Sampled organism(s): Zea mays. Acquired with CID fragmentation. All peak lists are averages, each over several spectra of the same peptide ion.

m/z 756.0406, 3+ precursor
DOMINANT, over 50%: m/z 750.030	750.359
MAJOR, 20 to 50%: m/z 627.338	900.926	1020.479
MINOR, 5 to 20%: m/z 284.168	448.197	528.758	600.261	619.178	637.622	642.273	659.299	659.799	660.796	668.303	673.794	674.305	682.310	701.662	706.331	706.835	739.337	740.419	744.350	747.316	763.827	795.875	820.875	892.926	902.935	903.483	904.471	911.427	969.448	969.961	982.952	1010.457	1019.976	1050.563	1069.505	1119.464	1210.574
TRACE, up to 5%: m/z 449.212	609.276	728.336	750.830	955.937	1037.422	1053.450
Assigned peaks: 284.168 is y2+, 627.338 is y5+, 740.419 is y6+, 903.483 is y7+, 1050.563 is y8+, 1210.574 is y9+, 795.875 is y12++, 900.926 is y14++, 969.448 is y15++, 1019.976 is y16++, 1069.505 is y17++, 528.758 is b9++, 682.310 is b11++, 763.827 is b12++, 449.212 is b4-NH3+, 911.427 is b8-NH3+, 600.261 is b10-NH3++, 673.794 is b11-NH3++, 982.952 is b16-H2O++, 750.030 is precursor-H2O+++, 750.359 is precursor-NH3+++, 674.305 is b11-NH3++ isotope, 904.471 is y7+ isotope, 969.961 is y15++ isotope, 1020.479 is y16++ isotope
Top hit: QVTHPIHDQC(+57.02)FYLTIEHK, probability 99%
Calculated mass: 2265.1001 Da
Order not fixed by the main ion series: P5-I6, H7-Q9, T14-E16, H17-K18